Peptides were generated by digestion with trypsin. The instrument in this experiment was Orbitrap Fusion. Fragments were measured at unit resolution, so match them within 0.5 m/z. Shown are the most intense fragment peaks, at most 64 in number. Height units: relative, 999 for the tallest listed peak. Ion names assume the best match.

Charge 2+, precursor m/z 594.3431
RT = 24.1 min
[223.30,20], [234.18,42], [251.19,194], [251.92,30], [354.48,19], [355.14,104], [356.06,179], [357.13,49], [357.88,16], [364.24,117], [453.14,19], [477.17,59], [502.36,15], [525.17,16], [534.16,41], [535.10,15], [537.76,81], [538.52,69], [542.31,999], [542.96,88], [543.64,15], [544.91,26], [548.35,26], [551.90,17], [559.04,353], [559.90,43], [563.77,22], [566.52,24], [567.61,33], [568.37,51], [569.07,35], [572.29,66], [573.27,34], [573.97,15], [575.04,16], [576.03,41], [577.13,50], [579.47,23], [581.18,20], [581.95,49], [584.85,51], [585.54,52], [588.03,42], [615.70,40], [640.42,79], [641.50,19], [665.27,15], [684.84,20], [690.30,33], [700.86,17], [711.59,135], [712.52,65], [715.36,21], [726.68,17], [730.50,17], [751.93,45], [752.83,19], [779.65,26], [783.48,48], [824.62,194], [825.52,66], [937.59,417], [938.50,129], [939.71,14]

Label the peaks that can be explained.
- 640.42: y6
- 824.62: y8 +LA
- 937.59: y9 +L
- 537.76: y10(2+) +H
- 251.19: b2 +IH
- 364.24: b3 +L
- 548.35: b5 +LA
- 356.06: y7(2+) or b6(2+)
- 711.59: b6 or y7
- 641.50: y6+i
- 825.52: y8+i
- 938.50: y9+i

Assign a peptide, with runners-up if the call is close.
IHLLAYTTGAK - secure, 99%

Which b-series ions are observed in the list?
b2, b3 and b5.